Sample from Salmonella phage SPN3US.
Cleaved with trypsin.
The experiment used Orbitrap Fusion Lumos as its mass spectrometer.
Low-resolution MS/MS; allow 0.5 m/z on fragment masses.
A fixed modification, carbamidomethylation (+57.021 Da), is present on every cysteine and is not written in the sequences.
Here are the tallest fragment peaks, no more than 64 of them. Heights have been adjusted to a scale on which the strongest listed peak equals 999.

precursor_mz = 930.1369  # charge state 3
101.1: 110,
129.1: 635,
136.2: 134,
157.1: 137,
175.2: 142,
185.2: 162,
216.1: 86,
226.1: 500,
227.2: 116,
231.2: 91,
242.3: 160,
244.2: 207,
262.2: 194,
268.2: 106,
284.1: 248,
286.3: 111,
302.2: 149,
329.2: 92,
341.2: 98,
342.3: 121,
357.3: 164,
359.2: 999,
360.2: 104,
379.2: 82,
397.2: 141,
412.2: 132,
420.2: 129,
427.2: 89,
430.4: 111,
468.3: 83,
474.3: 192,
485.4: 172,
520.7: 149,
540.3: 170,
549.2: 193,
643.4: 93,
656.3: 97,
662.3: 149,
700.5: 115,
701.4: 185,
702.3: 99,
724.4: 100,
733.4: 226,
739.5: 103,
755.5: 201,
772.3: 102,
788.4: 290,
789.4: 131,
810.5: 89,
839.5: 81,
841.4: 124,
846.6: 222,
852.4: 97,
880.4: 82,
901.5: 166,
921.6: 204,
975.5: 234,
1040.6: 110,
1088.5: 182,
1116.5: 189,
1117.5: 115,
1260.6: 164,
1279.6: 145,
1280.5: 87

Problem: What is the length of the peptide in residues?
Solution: Number of residues: 25.

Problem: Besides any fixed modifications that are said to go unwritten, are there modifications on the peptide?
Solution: No, none to report.

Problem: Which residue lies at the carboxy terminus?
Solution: Aspartate, written D.

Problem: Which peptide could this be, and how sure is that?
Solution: STLKPEGQQALDQLYSQLSNLDPKD - 99%

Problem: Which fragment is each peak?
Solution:
Imm-Y 136.2
y2-18 244.2
y2 262.2
b3-18 284.1
b3 302.2
y3-18 341.2
b7^2+ 357.3
y3 359.2
y3 13C 360.2
b4-18 412.2
b4 430.4
y4 474.3
b9^2+ 485.4
b10^2+ 520.7
y6 701.4
y6 13C 702.3
b14^2+ 755.5
y7 788.4
y7 13C 789.4
b8 841.4
b16^2+ 880.4
y8 901.5
b10 1040.6
y10 1116.5
y10 13C 1117.5
y11 1279.6
y11 13C 1280.5

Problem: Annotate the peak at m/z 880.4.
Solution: At m/z 880.4 the ion is b16^2+, which denotes the first 16 residues (STLKPEGQQALDQLYS), charge 2+.

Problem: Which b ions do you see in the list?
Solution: b3, b4, b7, b8, b9, b10, b14 and b16.

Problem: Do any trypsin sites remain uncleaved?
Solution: Count: 1. Location: after K24.

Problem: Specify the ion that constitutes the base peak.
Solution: At m/z 359.2 the ion is y3, which denotes the last 3 residues (PKD), charge 1+.